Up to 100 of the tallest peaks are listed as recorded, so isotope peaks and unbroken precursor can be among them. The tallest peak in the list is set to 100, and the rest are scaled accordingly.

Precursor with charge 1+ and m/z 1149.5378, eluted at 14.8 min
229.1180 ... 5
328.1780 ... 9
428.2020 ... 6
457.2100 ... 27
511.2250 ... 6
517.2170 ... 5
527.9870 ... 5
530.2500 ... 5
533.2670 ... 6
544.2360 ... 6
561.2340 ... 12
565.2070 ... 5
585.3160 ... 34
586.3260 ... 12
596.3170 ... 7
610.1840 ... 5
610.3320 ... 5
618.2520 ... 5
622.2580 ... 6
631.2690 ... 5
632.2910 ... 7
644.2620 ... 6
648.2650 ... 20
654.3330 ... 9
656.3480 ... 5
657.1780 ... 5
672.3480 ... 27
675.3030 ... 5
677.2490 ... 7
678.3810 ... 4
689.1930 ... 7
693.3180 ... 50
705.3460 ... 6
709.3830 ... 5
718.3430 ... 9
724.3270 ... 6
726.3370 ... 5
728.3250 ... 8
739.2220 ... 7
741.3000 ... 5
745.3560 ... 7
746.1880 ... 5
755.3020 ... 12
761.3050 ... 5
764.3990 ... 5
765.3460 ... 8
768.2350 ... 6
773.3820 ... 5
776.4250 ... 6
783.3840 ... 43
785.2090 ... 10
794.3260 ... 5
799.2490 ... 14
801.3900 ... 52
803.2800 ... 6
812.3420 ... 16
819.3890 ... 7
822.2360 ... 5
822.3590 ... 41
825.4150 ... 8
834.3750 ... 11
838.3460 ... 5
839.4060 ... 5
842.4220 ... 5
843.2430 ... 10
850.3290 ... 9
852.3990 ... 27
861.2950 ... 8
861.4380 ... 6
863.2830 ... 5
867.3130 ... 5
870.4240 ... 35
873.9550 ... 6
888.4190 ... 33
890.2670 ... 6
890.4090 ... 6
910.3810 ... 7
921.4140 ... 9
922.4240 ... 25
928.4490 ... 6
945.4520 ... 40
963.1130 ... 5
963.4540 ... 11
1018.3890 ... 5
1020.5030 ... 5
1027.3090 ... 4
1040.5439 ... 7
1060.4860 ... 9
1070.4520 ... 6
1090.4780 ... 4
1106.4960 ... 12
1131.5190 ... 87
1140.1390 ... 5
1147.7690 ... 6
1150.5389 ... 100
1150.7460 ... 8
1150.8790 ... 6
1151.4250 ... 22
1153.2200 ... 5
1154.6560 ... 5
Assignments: 565.2070 y5, 693.3180 y6 +K, 822.3590 y7 +E, 921.4140 y8 +V, 1020.5030 y9 +V, 229.1180 b2 +EV, 328.1780 b3 +V, 457.2100 b4 +E, 585.3160 b5 +K, 672.3480 b6 +S, 801.3900 b7 +E, 888.4190 b8 +S, 945.4520 b9 +G, 675.3030 y6-H2O, 654.3330 b6-H2O, 783.3840 b7-H2O, 870.4240 b8-H2O, 928.4490 b9-NH3, 1131.5190 precursor-H2O, 586.3260 b5 iso1
Top candidate: EVVEKSESGW
Posterior probability: 99%
Not ruled out: none
Mods: none
Formula: C50H76N12O19
Theoretical neutral mass: 1148.5350 Da
Precursor mass error: -3.9 ppm
Backbone bonds with an ion: 9 of 9
Precursor neutral mass: 1148.531 Da
Order not shown by the fragments: none

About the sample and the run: This one is from Homo sapiens. No protease was added before measurement. For these measurements the instrument was Bruker Daltonics timsTOF series.